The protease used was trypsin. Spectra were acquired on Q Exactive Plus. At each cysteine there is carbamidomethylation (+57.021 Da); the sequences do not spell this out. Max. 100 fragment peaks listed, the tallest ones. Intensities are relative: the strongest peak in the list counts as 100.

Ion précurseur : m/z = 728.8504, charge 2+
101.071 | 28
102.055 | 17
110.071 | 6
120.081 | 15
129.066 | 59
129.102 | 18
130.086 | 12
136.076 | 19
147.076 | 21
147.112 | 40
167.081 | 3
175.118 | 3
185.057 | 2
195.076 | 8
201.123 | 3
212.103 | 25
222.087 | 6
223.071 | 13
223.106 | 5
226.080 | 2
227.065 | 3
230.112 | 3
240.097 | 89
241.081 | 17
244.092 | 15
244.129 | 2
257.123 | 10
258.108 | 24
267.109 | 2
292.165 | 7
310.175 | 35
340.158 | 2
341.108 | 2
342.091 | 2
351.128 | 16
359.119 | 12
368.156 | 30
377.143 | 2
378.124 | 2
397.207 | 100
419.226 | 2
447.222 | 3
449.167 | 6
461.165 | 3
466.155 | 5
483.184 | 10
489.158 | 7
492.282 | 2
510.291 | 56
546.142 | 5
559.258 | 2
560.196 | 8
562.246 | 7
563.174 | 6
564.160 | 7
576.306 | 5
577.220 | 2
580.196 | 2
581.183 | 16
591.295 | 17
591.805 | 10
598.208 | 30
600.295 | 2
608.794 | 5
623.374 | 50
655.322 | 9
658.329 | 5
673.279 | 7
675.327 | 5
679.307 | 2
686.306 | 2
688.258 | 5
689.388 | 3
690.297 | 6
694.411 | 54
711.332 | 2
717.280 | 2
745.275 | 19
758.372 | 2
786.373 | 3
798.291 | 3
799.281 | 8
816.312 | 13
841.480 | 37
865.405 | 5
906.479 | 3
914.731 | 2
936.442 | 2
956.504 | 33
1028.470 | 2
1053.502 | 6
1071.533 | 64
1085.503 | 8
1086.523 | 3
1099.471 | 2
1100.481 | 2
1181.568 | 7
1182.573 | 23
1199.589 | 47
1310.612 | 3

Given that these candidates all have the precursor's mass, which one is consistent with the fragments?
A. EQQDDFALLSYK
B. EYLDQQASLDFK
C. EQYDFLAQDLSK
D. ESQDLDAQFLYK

Option A.

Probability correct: 99%
Assignments:
147.112  y1
310.175  y2
397.207  y3
510.291  y4
623.374  y5
694.411  y6
841.480  y7
956.504  y8
1071.533  y9
1199.589  y10
600.295  y10²⁺
258.108  b2
129.102  y1-H2O
130.086  y1-NH3
292.165  y2-H2O
492.282  y4-H2O
1182.573  y10-NH3
591.295  y10-H2O²⁺
655.322  y11-H2O²⁺
240.097  b2-H2O
241.081  b2-NH3
368.156  b3-H2O
483.184  b4-H2O
598.208  b5-H2O
745.275  b6-H2O
816.312  b7-H2O
102.055  a1
230.112  a2
201.123  internal-LS
244.092  internal-QD
257.123  internal-QQ
359.119  internal-QDD
447.222  internal-DFAL
449.167  internal-DDFA
101.071  imm. Q
120.081  imm. F
136.076  imm. Y